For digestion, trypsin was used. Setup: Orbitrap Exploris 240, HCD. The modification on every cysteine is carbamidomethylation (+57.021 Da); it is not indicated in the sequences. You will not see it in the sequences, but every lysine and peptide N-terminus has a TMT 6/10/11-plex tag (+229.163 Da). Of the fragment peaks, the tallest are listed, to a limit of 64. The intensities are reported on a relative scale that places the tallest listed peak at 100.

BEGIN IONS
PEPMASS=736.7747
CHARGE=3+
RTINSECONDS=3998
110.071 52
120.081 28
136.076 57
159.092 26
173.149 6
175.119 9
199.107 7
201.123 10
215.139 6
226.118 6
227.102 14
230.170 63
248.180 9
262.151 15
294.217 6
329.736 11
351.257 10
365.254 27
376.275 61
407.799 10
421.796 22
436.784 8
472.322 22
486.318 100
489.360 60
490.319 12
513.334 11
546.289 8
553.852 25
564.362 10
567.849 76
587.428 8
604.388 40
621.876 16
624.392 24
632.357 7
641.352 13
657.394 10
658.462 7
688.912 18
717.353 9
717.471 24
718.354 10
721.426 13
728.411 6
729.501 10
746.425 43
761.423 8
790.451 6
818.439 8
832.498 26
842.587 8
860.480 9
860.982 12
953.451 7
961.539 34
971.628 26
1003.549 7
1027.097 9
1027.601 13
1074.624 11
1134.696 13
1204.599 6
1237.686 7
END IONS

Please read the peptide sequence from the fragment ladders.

The precursor ion at m/z 736.7747 carries charge 3+, so its neutral mass is 2207.302 Da.

y ions read from the C-terminal end; the starting point is water plus a proton (19.018):
y1 376.275: +357.257 = K(+229.16)
y2 489.360: +113.085 = L/I
y3 604.388: +115.028 = D
y4 717.471: +113.083 = L/I
y5 832.498: +115.027 = D
y6 961.539: +129.041 = E
y7 1074.624: +113.085 = L/I
y8 1237.686: +163.062 = Y
From the last y ion to the whole peptide (MH+): 970.62 = an unassigned stretch

b series, read from the N-terminus, beginning at a proton (1.007):
b1 587.428: +586.421 = K(+229.16) with the terminal +229.16
b2 658.462: +71.034 = A
b3 729.501: +71.039 = A
b4 842.587: +113.086 = L/I
b5 971.628: +129.041 = E
b6 1134.696: +163.068 = Y

matched_peptide = KAALEYLEDIDLK; calculated_mass = 2207.302 Da. The steps do not tell L from I, so the letters chosen there are not shown by the ladders.

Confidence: 0.99
Assigned peaks:
  486.318 b5^2+
  567.849 b6^2+
  230.170 tag ion
  376.275 y1
  489.360 y2
  136.076 imm. Y
  746.425 b9^2+
  604.388 y3
  961.539 y6
  365.254 b3^2+
  971.628 b5
  832.498 y5
  624.392 b7^2+
  717.471 y4
  421.796 b4^2+
  688.912 b8^2+
  1134.696 b6
  860.982 b11^2+ isotope
  1074.624 y7
  329.736 b2^2+
  729.501 b3
  860.480 b11^2+
  587.428 b1
  842.587 b4
  658.462 b2
  1237.686 y8
  294.217 b1^2+